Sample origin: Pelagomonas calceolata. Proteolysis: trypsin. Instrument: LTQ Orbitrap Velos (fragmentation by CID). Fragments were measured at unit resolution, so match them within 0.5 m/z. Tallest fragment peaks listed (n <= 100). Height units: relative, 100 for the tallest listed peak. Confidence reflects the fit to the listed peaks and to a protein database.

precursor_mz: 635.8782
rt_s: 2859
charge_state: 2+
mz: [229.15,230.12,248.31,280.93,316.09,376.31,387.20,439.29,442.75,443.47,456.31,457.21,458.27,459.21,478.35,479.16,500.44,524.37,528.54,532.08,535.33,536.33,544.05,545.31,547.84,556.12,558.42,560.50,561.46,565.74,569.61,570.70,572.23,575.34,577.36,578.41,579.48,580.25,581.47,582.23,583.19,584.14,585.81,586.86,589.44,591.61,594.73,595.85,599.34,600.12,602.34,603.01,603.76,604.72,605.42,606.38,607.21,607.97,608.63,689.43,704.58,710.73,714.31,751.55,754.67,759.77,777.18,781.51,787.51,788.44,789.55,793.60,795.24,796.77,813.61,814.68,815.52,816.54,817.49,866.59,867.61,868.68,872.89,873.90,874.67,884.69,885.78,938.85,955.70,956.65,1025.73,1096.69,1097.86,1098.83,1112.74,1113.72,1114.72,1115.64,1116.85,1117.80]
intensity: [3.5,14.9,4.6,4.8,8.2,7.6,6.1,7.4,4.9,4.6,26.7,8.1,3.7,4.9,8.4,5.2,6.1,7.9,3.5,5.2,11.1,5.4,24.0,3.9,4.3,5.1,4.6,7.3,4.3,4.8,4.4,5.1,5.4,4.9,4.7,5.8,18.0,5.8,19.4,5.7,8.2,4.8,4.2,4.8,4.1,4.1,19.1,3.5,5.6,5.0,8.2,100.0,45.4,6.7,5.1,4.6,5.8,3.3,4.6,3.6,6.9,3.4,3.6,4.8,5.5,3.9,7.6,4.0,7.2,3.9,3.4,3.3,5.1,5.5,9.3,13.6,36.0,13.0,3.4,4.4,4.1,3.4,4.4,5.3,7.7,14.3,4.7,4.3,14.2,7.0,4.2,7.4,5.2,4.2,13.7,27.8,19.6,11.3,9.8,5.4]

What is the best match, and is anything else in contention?
[+42.0106]-AAMAAK[+229.1629]PLAR
Assignment confidence: 99%

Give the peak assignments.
[(815.52, "b6"), (456.31, "y4"), (544.05, "y8++"), (579.48, "y9++"), (884.69, "y6"), (955.70, "y7"), (816.54, "b6 isotope"), (813.61, "y5"), (478.35, "y7++"), (316.09, "b3"), (457.21, "y4 isotope"), (439.29, "y4-NH3"), (1096.69, "b9"), (956.65, "y7 isotope"), (387.20, "b4"), (1097.86, "b9 isotope"), (885.78, "y6 isotope"), (1025.73, "b8"), (458.27, "b5"), (229.15, "y2-NH3")]

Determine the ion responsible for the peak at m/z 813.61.
m/z 813.61: y5, the last 5 residues (KPLAR), charge 1+.

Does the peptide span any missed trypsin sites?
Missed cleavages: none.

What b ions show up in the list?
b3, b4, b5, b6, b8 and b9.